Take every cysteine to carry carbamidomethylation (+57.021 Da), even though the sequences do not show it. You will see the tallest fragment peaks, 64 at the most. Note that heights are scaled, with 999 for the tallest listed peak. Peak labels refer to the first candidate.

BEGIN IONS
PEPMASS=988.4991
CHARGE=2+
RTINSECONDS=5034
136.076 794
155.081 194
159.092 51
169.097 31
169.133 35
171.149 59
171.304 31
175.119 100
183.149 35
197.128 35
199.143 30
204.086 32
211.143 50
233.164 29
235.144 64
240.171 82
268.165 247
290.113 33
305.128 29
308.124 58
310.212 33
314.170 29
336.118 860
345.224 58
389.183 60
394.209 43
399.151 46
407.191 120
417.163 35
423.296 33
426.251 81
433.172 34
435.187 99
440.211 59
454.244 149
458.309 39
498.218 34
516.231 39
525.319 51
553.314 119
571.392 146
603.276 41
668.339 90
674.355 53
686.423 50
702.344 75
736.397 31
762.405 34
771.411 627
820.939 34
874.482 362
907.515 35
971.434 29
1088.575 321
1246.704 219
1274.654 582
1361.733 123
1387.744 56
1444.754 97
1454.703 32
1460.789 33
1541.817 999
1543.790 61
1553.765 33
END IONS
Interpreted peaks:
y1 +R	175.12
y3 +AV	345.22
y4 +L	458.31
y5 +I	571.39
y6 +D	686.42
y8 +GM	874.48
y10 +VD	1088.58
y11 +W	1274.65
y12 +I	1387.74
y13 +G	1444.75
y14 +P	1541.82
y14++	771.41
y15++ +V	820.94
b3 +GDY	336.12
b4 +V	435.19
b7 +PGI	702.34
y14-H2O++	762.41
a3	308.12
a4	407.19
a7	674.36
int. PG	155.08
int. VP-CO	169.13
int. VP	197.13
int. PGI	268.17
int. PGIW	454.24
int. PGIWV	553.31
int. PGIWVD	668.34
Y immonium	136.08
W immonium	159.09
Candidate peptides:
1. GDYVPGIWVDGMDILAVR [0.99]
Mods: none; Chemical formula: C90H138N22O26S; Precursor mass error: -1.9 ppm; Protein: Pyruvate dehydrogenase E1 component subunit alpha (PSYICH_LOCUS2013, A0A9P0CGI7); Residues: 245-262; Protein's organism: Psylliodes chrysocephalus; Measured neutral mass: 1974.984 Da; Residues whose order the peaks leave open: G1-Y3, V9-D10, G11-M12, A16-V17

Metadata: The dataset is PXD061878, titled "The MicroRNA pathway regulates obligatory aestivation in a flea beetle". The origin of the sample is Psylliodes chrysocephalus. The sample: material: whole body, adult females (pool of 4). Proteins were cut into peptides with trypsin. Spectra from Q Exactive, fragmentation method HCD.